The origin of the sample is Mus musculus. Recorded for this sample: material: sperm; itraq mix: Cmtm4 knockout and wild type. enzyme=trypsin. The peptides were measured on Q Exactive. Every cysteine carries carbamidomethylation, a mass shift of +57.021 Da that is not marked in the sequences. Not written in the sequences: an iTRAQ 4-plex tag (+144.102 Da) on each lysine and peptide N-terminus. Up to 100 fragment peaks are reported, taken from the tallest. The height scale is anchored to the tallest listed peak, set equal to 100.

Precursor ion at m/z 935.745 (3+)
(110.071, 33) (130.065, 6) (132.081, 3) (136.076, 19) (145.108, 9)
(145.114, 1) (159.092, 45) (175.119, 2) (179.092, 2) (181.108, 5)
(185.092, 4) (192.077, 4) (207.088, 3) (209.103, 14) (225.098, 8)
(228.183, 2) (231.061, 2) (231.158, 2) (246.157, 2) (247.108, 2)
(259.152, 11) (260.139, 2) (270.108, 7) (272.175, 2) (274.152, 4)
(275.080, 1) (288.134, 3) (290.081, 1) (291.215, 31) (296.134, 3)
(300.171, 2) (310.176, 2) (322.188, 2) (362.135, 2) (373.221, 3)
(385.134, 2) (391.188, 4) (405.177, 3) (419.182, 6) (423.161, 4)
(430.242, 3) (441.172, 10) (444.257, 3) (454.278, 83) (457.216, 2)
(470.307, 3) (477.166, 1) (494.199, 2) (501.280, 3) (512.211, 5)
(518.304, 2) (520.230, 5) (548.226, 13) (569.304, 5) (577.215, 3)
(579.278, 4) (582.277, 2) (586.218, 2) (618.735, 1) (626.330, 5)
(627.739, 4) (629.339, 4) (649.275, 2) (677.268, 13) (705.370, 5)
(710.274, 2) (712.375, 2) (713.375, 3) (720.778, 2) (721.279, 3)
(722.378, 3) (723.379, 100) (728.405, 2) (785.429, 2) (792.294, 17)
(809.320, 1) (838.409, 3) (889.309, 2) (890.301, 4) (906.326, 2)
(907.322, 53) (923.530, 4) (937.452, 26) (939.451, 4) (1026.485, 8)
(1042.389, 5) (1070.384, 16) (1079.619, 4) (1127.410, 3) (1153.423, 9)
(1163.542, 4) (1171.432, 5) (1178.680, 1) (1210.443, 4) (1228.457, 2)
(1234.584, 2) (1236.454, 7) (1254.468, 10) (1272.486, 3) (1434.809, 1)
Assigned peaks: 291.215 (y1 +K); 454.278 (y2 +Y); 569.304 (y3 +D); 626.330 (y4 +G); 723.379 (y5 +P); 838.409 (y6 +D); 939.451 (y7 +T); 1026.485 (y8 +S); 1163.542 (y9 +H); 582.277 (y9^2+); 1234.584 (y10 +A); 259.152 (b1 +N); 419.182 (b2 +C); 548.226 (b3 +E); 677.268 (b4 +E); 792.294 (b5 +D); 907.322 (b6 +D); 1070.384 (b7 +Y); 1171.432 (b8 +T); 1272.486 (b9 +T); 705.370 (y5-H2O); 889.309 (b6-H2O); 890.301 (b6-NH3); 1153.423 (b8-H2O); 1254.468 (b9-H2O); 231.158 (a1); 391.188 (a2); 520.230 (a3); 649.275 (a4); 1042.389 (a7); 181.108 (int AH-CO); 207.088 (int HS-H2O); 209.103 (int AH); 225.098 (int HS); 231.061 (int DD); 260.139 (int TW-CO); 270.108 (int DPG); 272.175 (int WL-CO); 288.134 (int TW); 290.081 (int CE); 296.134 (int AHS); 300.171 (int WL); 322.188 (int LAH); 385.134 (int DPGD); 441.172 (int HSTD); 110.071 (immonium H); 136.076 (immonium Y); 159.092 (immonium W); 145.108 (tag ion)
Top hit: NCEEDDYTTWLAHSTDPGDYK
Match confidence: 99%
Molecular formula: C115[13C]6H173N29[15N]2O44S; Monoisotopic mass: 2804.2115 Da; Explained intensity: 79%; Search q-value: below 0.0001; Protein match: Sortilin (Sort1, Q6PHU5); Protein positions: 609-629; Precursor neutral mass: 2804.213 Da; Stretches of unproven order: W10-L11